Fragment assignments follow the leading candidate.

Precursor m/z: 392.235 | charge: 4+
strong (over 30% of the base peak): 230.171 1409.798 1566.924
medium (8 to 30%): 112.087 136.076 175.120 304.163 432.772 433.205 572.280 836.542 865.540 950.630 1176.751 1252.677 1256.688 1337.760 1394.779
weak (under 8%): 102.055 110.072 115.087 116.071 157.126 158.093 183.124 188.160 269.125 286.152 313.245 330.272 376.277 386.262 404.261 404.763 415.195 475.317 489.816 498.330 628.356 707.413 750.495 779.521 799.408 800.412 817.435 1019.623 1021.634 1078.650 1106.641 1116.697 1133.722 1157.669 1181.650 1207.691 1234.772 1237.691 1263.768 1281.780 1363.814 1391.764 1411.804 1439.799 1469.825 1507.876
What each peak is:
102.06  Imm-E
112.09  Imm-R-17
136.08  Imm-Y
158.09  y1-17
175.12  y1
230.17  cleaved tag
286.15  y2-18
304.16  y2
404.26  b3^2
415.20  y3-18
432.77  b4^2
433.21  y3
572.28  y4-17
750.50  b2
779.52  a3
799.41  y7-17
1116.70  b6-17
1133.72  b6
Peptide: [+229.1629]-YK[+229.1629]GGIREER 99%
Modified residues: a TMT 6/10/11-plex tag on the N-terminus and a TMT 6/10/11-plex tag on K2
Molecular formula: C63[13C]8H118N18[15N]2O19
Matched intensity: 29%
Cleavages seen: 6 of 8
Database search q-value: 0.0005
Species: Homo sapiens
Precursor neutral mass: 1564.911 Da
Order not fixed by the main ion series: Y1-K2, I5-R6

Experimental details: The material is from Homo sapiens. Sample details: strain: iPSC line with NKX2-1 GFP and SFTPC tdTomato reporters; material: iPSC-derived alveolar epithelial type 2 cells; genotype: doxycycline-inducible KRAS G12D in AAVS1; extract: whole proteome; tmt mix: doxycycline vs vehicle. Digested with trypsin. Run on Q Exactive HF-X. Note that fragments of known charge are reported as if singly charged.